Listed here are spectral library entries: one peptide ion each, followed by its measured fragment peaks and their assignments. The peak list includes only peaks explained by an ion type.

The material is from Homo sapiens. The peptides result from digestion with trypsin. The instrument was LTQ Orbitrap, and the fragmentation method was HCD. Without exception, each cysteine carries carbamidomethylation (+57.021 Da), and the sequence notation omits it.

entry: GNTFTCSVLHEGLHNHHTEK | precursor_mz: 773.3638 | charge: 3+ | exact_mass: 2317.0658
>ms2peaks
120.081 Th, 100 (immonium F)
129.102 Th, 57 (y_1-H2O)
130.066 Th, 18 (y_2-NH3^2+)
130.087 Th, 20 (y_1-NH3)
147.113 Th, 44 (y_1)
155.046 Th, 22 (b_2-NH3)
172.072 Th, 65 (b_2)
216.099 Th, 23 (internal NT)
249.125 Th, 20 (y_4-NH3^2+)
255.110 Th, 37 (b_3-H2O)
273.120 Th, 54 (b_3)
276.157 Th, 24 (y_2)
377.205 Th, 32 (y_3)
496.255 Th, 17 (y_4-H2O)
514.266 Th, 30 (y_4)
651.326 Th, 22 (y_5)
669.818 Th, 39 (y_11^2+)
726.362 Th, 32 (y_12^2+)
765.364 Th, 31 (y_6)
819.413 Th, 41 (y_14^2+)
890.425 Th, 24 (y_15-H2O^2+)
890.912 Th, 26 (y_15-NH3^2+)
899.432 Th, 47 (y_15^2+)
902.429 Th, 23 (y_7)
941.441 Th, 31 (y_16-NH3^2+)
949.952 Th, 64 (y_16^2+)
950.451 Th, 99 (y_16^2+ iso1)
1023.491 Th, 27 (y_17^2+)
1072.535 Th, 36 (y_9)
1074.019 Th, 19 (y_18^2+)
1201.577 Th, 22 (y_10)
1338.637 Th, 24 (y_11)
Posterior probability: 99%

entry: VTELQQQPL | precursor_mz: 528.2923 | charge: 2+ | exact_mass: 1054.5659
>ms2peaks
132.103 Th, 4 (y_1)
173.129 Th, 14 (a_2)
183.113 Th, 11 (b_2-H2O)
201.124 Th, 13 (b_2)
229.155 Th, 100 (y_2)
312.157 Th, 15 (b_3-H2O)
330.167 Th, 11 (b_3)
344.180 Th, 4 (internal TEL)
385.185 Th, 4 (internal QQQ)
443.250 Th, 8 (b_4)
571.313 Th, 8 (b_5)
699.367 Th, 6 (b_6)
810.399 Th, 4 (b_7-NH3)
Posterior probability: 99%